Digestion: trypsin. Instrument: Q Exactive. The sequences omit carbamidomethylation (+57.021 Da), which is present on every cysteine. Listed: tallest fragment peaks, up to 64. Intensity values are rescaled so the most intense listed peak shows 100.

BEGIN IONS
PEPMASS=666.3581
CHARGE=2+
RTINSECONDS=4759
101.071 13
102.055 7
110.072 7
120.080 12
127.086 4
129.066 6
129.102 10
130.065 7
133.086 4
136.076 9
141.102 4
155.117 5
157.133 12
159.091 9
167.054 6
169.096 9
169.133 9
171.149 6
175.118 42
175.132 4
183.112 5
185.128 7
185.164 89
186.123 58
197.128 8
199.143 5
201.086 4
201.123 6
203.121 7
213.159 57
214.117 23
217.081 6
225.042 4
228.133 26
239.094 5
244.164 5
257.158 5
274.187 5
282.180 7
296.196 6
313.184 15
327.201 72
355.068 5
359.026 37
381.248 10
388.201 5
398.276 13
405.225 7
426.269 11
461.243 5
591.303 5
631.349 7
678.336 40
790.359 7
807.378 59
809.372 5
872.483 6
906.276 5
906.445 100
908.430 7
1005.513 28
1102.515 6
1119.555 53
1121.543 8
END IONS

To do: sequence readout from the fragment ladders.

The precursor at m/z 666.3581 with charge 2+ has a neutral mass of 1330.702 Da.

The y-ion series, read from the C-terminus, with a start of 19.018 (water plus a proton):
y1 175.118: +156.100 = R
y2 274.187: +99.069 = V
y3 405.225: +131.038 = M
y4 591.303: +186.078 = W
y5 678.336: +87.033 = S
y6 807.378: +129.042 = E
y7 906.445: +99.067 = V
y8 1005.513: +99.068 = V
y9 1119.555: +114.042 = N
The whole peptide (MH+) lies 212.15 above the last y ion, matching maybe L/I + V; order not shown

b ions read from the N-terminal end; the starting point is a proton (1.007):
b2 213.159: +212.152 = maybe L/I + V; order not shown
b3 327.201: +114.042 = N
b4 426.269: +99.068 = V

Combined: <gap 212.152>NVVESWMVR. These steps give only the mass of each gap.

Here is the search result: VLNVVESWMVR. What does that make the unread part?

- VL: calculated 212.152, observed 212.152
Its calculated mass is 1330.707 Da, and the precursor gives 1330.702.

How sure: 99%
What each peak is: 102.055 (E immonium), 159.091 (W immonium), 171.149 (int VV-CO), 175.118 (y(1)), 185.164 (a(2)), 186.123 (int NV-CO), 199.143 (int VV), 213.159 (b(2)), 214.117 (int NV), 217.081 (int ES), 228.133 (int LN), 257.158 (y(2)-NH3), 274.187 (y(2)), 313.184 (int NVV), 327.201 (b(3)), 388.201 (y(3)-NH3), 398.276 (a(4)), 405.225 (y(3)), 426.269 (b(4)), 591.303 (y(4)), 678.336 (y(5)), 790.359 (y(6)-NH3), 807.378 (y(6)), 906.445 (y(7)), 1005.513 (y(8)), 1119.555 (y(9))